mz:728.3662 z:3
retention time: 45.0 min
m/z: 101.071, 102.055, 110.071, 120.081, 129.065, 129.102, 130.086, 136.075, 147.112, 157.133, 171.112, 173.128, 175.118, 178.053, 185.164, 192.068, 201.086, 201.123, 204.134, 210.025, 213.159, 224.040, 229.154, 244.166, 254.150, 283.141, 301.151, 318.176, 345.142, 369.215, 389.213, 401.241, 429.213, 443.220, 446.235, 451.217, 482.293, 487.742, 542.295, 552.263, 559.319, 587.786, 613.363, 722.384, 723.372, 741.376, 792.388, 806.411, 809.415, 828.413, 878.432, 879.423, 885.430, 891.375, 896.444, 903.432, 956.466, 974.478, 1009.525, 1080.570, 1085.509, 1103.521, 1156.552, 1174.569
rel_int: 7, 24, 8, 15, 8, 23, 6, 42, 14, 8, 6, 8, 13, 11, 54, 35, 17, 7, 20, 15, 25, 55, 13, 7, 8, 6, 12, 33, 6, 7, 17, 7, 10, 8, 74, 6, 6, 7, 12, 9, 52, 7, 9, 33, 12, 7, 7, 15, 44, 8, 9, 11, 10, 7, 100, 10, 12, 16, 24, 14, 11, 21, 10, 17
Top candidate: VIGTATSESGAEAISSYLGANGK
Chance of being right: 0.99
PTMs: none; Chemical formula: C92H151N25O36; Calculated mass: 2182.0754 Da; Error: +0.6 ppm; Matched intensity: 74%; Cleavages seen: 14 of 22; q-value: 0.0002; Residues the ladder does not order: V1-I2, G3-G10
Interpreted peaks:
101.071	internal GA-CO
102.055	imm(E)
129.065	internal GA
129.102	y1-H2O
130.086	y1-NH3
136.075	imm(Y)
147.112	y1
171.112	internal IG
173.128	internal IS-CO
185.164	a2
201.086	internal AE
201.123	internal IS
204.134	y2
213.159	b2
301.151	y3-NH3
318.176	y3
345.142	internal ESGA
389.213	y4
429.213	y5-NH3
446.235	y5
451.217	internal ISSY
542.295	y6-NH3
559.319	y6
722.384	y7
741.376	b8-H2O
792.388	y8-NH3
809.415	y8
828.413	b9-H2O
878.432	y9-H2O
879.423	y9-NH3
885.430	b10-H2O
896.444	y9
903.432	b10
956.466	b11-H2O
974.478	b11
1009.525	y10
1080.570	y11
1085.509	b12-H2O
1103.521	b12
1156.552	b13-H2O
1174.569	b13

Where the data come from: Proteins were subjected to digestion with trypsin. Instrument for these spectra: Q Exactive HF.